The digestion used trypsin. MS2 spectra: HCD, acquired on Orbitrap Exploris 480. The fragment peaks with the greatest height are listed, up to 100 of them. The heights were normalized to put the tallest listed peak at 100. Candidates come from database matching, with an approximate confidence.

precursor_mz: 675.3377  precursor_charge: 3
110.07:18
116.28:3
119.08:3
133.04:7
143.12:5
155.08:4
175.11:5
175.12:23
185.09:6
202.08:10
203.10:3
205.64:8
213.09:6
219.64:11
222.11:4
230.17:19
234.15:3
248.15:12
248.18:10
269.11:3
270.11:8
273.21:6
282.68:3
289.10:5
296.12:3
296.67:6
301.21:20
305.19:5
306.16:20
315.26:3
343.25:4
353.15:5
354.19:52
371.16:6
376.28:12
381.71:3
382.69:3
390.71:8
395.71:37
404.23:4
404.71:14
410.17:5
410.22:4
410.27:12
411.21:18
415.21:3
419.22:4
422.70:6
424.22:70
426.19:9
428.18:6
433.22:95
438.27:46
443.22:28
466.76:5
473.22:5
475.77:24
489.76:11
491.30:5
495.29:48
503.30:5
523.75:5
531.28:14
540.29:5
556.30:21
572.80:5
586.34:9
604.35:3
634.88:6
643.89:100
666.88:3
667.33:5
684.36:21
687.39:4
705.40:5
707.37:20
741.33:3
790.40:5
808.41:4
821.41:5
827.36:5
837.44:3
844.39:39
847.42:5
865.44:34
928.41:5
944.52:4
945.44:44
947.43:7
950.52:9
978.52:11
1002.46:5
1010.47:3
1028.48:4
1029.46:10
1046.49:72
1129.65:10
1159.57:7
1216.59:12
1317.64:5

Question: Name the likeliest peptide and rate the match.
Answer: [TMT6plex]-AHGPDTGITTC[Carbamidomethyl]QLHMR (0.99)

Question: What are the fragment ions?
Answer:
mz,ion
110.07,Imm-H
133.04,Imm-C(cam)
155.08,internal GP
175.11,internal TT-CO
175.12,y1
185.09,internal PD-CO
203.10,internal TT
213.09,internal PD
219.64,b2++
222.11,y3++
230.17,cleaved tag
248.15,b3++
269.11,internal HM
270.11,internal GPD
273.21,a1
289.10,internal C[Carbamidomethyl]Q
296.67,b4++
301.21,b1
306.16,y2
354.19,b5++
371.16,internal GPDT
395.71,b6-H2O++
404.71,b6++
410.27,a2
422.70,y6++
424.22,b7-H2O++
426.19,y3-NH3
433.22,b7++
438.27,b2
443.22,y3
473.22,y7++
489.76,b8++
495.29,b3
523.75,y8++
531.28,b9-H2O++
540.29,b9++
556.30,y4
684.36,y5
707.37,b5
790.40,b6-H2O
808.41,b6
837.44,a7
844.39,y6
847.42,b7-H2O
865.44,b7
928.41,y7-NH3
945.44,y7
950.52,a8
978.52,b8
1028.48,y8-H2O
1029.46,y8-NH3
1046.49,y8
1159.57,y9
1216.59,y10
1317.64,y11

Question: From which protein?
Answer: Succinate dehydrogenase/fumarate reductase iron-sulfur subunit (EG352_12540, A0A2P1DW22, Chryseobacterium indologenes), residues 80 to 95 (not unique: other genes encoding it, 4).

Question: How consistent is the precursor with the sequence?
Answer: The m/z calculates to 675.3383, so the error is -0.9 ppm.

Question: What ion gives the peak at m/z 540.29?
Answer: The ion b9++ gives the peak at m/z 540.29; it corresponds to the first 9 residues (AHGPDTGIT), charge 2+.

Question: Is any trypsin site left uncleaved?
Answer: No missed cleavages.